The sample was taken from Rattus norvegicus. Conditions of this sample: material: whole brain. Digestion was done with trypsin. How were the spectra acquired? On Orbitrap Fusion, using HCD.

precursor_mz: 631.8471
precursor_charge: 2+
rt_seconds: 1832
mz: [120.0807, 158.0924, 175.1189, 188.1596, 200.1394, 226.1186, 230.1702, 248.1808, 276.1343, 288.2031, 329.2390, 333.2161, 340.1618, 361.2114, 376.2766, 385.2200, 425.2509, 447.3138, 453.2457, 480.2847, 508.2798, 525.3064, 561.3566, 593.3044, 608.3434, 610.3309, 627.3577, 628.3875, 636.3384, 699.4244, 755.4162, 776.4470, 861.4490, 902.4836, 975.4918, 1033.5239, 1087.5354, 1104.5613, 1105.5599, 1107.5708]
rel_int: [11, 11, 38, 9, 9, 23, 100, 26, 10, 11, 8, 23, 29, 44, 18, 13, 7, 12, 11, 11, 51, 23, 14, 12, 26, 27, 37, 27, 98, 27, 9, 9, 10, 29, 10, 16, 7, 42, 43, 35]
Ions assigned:
175.1189: y1 +R
288.2031: y2 +L
627.3577: y5 +PQN
755.4162: y6 +Q
902.4836: y7 +F
361.2114: b1 +(tmt)-M
508.2798: b2 +F
636.3384: b3 +Q
861.4490: b5 +PQ
975.4918: b6 +N
158.0924: y1-NH3
385.2200: y3-NH3
610.3309: y5-NH3
333.2161: a1
480.2847: a2
608.3434: a3
226.1186: int(QP)
276.1343: int(FQ)
340.1618: int(PQN)
453.2457: int(PQNL)
120.0807: imm. F
230.1702: intact tag
Possible identities:
#1 (tmt)-MFQPQNLR (confidence 99%)
PTMs: a TMT 6/10/11-plex tag on the N-terminus
Matched intensity: 65%
Bond coverage: 6 of 7